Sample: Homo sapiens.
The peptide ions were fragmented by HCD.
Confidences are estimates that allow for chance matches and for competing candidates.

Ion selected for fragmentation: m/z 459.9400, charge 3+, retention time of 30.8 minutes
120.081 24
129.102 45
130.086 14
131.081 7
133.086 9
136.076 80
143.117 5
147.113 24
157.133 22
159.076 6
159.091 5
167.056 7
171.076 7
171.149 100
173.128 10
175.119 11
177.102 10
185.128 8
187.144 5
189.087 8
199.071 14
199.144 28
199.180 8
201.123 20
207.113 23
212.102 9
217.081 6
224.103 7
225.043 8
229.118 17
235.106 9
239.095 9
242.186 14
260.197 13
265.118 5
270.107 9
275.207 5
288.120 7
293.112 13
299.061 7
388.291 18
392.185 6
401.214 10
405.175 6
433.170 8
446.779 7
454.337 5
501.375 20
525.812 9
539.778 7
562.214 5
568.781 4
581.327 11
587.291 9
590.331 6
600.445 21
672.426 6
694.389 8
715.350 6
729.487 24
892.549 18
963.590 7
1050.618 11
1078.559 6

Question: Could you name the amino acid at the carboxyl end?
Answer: Lysine (K)

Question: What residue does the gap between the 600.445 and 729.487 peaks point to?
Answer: Spacing 129.042 -> glutamate (E), residue mass 129.043.

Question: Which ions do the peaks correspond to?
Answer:
129.102: y1-H2O
130.086: y1-NH3
131.081: internal-SA-CO
136.076: immonium Y
147.113: y1
159.076: internal-SA
171.149: a2
189.087: internal-ES-CO
199.071: internal-ES-H2O
199.144: b2
201.123: internal-VE-CO
207.113: internal-AY-CO
217.081: internal-ES
229.118: internal-VE
235.106: internal-AY
242.186: y2-H2O
260.197: y2
265.118: internal-YE-CO
270.107: internal-ESA-H2O
288.120: internal-ESA
293.112: internal-YE
388.291: y3
446.779: y7++
454.337: internal-VIKL
501.375: y4
525.812: y9++
581.327: y10-H2O++
590.331: y10++
600.445: y5
729.487: y6
892.549: y7
963.590: y8
1050.618: y9

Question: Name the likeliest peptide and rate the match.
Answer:
* VVESAYEVIKLK, probability 0.99